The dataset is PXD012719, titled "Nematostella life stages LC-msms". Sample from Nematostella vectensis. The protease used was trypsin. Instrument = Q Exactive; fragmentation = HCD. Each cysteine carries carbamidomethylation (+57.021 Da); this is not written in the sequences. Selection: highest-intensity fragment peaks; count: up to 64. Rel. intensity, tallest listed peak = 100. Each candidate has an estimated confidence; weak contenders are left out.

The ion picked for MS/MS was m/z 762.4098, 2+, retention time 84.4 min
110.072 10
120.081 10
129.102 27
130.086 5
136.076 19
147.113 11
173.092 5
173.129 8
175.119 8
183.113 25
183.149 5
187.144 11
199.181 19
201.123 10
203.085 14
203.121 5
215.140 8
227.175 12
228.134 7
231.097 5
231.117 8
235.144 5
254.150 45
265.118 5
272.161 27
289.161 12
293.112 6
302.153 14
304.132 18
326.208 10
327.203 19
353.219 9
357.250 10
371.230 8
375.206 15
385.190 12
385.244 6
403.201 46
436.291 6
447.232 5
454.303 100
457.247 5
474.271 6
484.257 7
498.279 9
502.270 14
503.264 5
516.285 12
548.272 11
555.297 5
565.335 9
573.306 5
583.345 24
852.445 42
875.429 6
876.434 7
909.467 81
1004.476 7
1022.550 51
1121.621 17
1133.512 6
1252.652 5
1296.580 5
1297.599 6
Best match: VTAMVLGPGDEPPIK
Confidence in the match: 99%
Monoisotopic mass: 1522.8065 Da
Precursor error: -1.0 ppm
Intensity explained: 71%
Backbone bonds with an ion: 10 of 14
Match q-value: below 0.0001
From protein: C2 domain-containing protein (NEMVEDRAFT_v1g98802, A7RZG6)
Residues: 124-138
Taxon: Nematostella vectensis
Measured neutral mass: 1522.805 Da
Peak identities: 147.11 = y1, 357.25 = y3, 454.30 = y4, 583.35 = y5, 852.45 = y8, 909.47 = y9, 1022.55 = y10, 1121.62 = y11, 1252.65 = y12, 201.12 = b2, 272.16 = b3, 403.20 = b4, 502.27 = b5, 129.10 = y1-H2O, 130.09 = y1-NH3, 436.29 = y4-H2O, 565.34 = y5-H2O, 503.26 = y10-NH3 2+, 183.11 = b2-H2O, 254.15 = b3-H2O, 385.19 = b4-H2O, 484.26 = b5-H2O, 173.13 = a2, 375.21 = a4, 474.27 = a5, 173.09 = TA internal, 203.09 = AM internal, 203.12 = MV-CO internal, 231.12 = MV internal, 302.15 = AMV internal, 304.13 = TAM internal